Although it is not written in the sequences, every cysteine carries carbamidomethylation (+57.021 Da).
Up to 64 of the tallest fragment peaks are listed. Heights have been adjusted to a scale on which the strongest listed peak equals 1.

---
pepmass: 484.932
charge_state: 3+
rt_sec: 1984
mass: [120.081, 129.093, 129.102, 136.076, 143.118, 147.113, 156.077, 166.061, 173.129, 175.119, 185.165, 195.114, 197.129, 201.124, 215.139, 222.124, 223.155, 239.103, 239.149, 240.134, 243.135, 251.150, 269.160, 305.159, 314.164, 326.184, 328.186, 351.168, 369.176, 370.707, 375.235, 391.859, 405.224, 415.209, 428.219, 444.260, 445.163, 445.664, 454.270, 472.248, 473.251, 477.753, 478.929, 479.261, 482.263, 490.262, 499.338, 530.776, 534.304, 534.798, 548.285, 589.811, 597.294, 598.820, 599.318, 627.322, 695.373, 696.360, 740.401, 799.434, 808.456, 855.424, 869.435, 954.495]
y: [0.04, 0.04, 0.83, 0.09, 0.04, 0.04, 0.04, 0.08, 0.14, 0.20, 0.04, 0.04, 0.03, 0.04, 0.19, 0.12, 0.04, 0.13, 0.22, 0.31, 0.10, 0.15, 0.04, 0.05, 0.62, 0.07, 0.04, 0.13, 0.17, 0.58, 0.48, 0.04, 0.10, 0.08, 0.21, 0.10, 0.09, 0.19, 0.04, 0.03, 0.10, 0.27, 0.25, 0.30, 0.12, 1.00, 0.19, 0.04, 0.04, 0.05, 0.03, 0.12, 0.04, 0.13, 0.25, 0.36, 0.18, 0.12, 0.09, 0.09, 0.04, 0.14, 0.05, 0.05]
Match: QKEIVDLHN(+0.98)SLR [99%]
Elemental formula: C62H105N19O21
Monoisotopic mass: 1451.7732 Da
Share of listed intensity explained: 69%
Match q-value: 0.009
Stretches of unproven order: Q1-K2, S10-L11
Ions assigned: 120.081: b2-H2O²⁺, 173.129: int(SL-CO), 175.119: y1, 201.124: int(SL), 215.139: int(EI-CO), 223.155: int(LH-CO), 239.149: b2-H2O, 240.134: b2-NH3, 243.135: int(EI), 251.150: int(LH), 305.159: y5-H2O²⁺, 314.164: y5²⁺, 328.186: int(IVD), 369.176: b3-NH3, 370.707: y6²⁺, 375.235: y3, 405.224: b7-NH3²⁺, 428.219: y7²⁺, 472.248: y4-H2O, 477.753: y8²⁺, 478.929: precursor-H2O³⁺, 479.261: precursor-NH3³⁺, 482.263: b8²⁺, 490.262: y4, 530.776: b9-H2O²⁺, 534.304: y9²⁺, 589.811: y10-H2O²⁺, 598.820: y10²⁺, 627.322: y5, 695.373: b6-H2O, 696.360: b6-NH3, 740.401: y6, 808.456: b7-H2O, 855.424: y7, 954.495: y8

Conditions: Organisms in this study: Naja mossambica and Naja nigricincta nigricincta. Proteomic identification of the crude venoms of two southern African spitting cobras, Naja mossambica and Naja nigricincta nigricincta. Venoms were analysed after silver-stained or unstained SDS-PAGE with in-gel digestion, after acetonitrile precipitation with in-solution digestion, or without digestion; unstained gel samples were re-run with precursor exclusion lists to increase identifications. Sample conditions: material: venom; extract: unstained SDS-PAGE, in-gel trypsin digestion; method: DDA re-run with precursor exclusion list. Enzyme used for proteolysis: trypsin.